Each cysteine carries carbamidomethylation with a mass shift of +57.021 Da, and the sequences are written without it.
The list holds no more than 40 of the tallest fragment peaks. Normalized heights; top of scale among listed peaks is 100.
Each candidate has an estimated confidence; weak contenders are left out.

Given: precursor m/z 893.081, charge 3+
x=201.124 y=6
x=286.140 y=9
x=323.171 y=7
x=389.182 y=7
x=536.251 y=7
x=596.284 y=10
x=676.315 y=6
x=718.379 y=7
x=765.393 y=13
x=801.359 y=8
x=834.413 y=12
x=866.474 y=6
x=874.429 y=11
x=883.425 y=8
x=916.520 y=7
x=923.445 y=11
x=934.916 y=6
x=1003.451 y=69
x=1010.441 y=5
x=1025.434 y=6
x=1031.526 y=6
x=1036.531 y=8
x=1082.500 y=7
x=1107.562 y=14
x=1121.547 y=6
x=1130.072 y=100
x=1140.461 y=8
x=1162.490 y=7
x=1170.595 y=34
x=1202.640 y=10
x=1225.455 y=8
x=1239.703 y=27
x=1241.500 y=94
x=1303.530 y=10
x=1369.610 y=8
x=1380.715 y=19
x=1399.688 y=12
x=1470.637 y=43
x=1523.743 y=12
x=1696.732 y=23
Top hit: EVGMVGVPQYFTKPTEDNMEDYK [0.60]
Observed mass: 2676.221 Da
Ion assignments:
a2: 201.12
b3: 286.14
internal PQY: 389.18
internal PQYF: 536.25
internal PQYFTK: 765.39
y16 2+: 1003.45
y10: 1241.50
y11: 1369.61
y12: 1470.64

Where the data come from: Organisms in this study: Homo sapiens and Toxoplasma gondii RH. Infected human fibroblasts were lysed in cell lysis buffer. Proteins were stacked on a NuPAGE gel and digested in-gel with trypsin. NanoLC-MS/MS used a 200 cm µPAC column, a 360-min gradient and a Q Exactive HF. Experimental condition: strain: RH AP2XII-1 mAID / AP2XI-2 mAID; material: infected human foreskin fibroblast cells; genotype: AP2XII-1 and AP2XI-2 conditional double knockdown (auxin-inducible degron); treatment: indole-3-acetic acid (AP2 depletion); time: 48 h; medium: DMEM with 10% fetal bovine serum. Protease used: trypsin. Analysis was carried out on Q Exactive HF.